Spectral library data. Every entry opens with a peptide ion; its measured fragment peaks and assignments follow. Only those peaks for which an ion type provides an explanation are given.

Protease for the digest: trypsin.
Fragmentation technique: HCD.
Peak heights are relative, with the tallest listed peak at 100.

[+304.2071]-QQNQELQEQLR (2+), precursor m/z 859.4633
	175.119  96 "y1"
	305.214  95 "intact tag"
	405.278  38 "a1"
	416.262  69 "y3"
	433.273  100 "b1"
	561.331  33 "b2"
	673.363  30 "y5"
	675.374  30 "b3"
	786.448  71 "y6"
	850.947  68 "p-NH3²⁺"
	932.476  61 "b5"
	1045.560  35 "b6"
	1157.592  41 "y9"
	1285.648  57 "y10"
Confidence: 99%

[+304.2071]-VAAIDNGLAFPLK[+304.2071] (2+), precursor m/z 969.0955
	120.081  7 "Imm-F"
	305.214  17 "intact tag"
	376.288  19 "a1"
	404.283  47 "b1"
	451.320  52 "y1"
	475.321  25 "b2"
	546.357  34 "b3"
	564.404  7 "y2"
	659.442  17 "b4"
	661.457  100 "y3"
	774.468  26 "b5"
	808.526  32 "y4"
	879.560  14 "y5"
	888.514  11 "b6"
	945.533  18 "b7"
	1030.618  10 "a8"
	1049.669  6 "y7"
	1058.618  23 "b8"
	1112.628  4 "b9-NH3"
	1129.655  35 "b9"
	1163.713  5 "y8"
	1248.721  4 "a10"
	1276.723  18 "b10"
	1278.730  5 "y9"
Confidence: 99%